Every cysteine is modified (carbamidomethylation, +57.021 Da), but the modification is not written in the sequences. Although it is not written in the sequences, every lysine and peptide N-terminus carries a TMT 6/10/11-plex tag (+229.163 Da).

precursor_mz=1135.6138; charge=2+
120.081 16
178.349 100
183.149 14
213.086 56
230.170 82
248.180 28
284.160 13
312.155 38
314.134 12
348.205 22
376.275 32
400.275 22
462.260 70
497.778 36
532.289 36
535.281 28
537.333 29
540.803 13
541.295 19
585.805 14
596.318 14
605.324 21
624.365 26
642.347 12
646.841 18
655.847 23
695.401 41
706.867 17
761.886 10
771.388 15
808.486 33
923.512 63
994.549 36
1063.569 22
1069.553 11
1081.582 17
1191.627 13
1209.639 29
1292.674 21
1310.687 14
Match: GIHSAIDASQTPDVVFASIL, 0.99
PTMs: only the fixed ones
Molecular formula: C99[13C]4H165N24[15N]O32
Calculated monoisotopic mass: 2269.2157 Da
Precursor mass error: -1.2 ppm
Matched intensity: 58%
Bond coverage: 11 of 19
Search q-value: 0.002
From protein: Adenylate kinase 2, mitochondrial (AK2, P54819)
Observed mass: 2269.213 Da
Order not shown by the fragments: G1-I2, P12-D13, V14-L20
Fragment assignments: 120.081 = F immonium | 213.086 = internal PD | 230.170 = whole tag | 312.155 = internal PDV | 314.134 = internal TPD | 400.275 = b(2) | 537.333 = b(3) | 596.318 = b(10)-H2O++ | 605.324 = b(10)++ | 624.365 = b(4) | 646.841 = b(11)-H2O++ | 655.847 = b(11)++ | 695.401 = b(5) | 761.886 = b(13)++ | 808.486 = b(6) | 923.512 = b(7) | 994.549 = b(8) | 1063.569 = b(9)-H2O | 1081.582 = b(9) | 1191.627 = b(10)-H2O | 1209.639 = b(10) | 1292.674 = b(11)-H2O | 1310.687 = b(11)

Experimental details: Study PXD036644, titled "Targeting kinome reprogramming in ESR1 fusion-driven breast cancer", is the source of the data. The study's record names Homo sapiens and Mus musculus. The sample: material: patient-derived xenograft tumor; clinical group: ER-positive breast cancer; fraction: 05. Peptides were produced with trypsin as the protease. The instrument was LTQ Orbitrap, and the fragmentation method was HCD.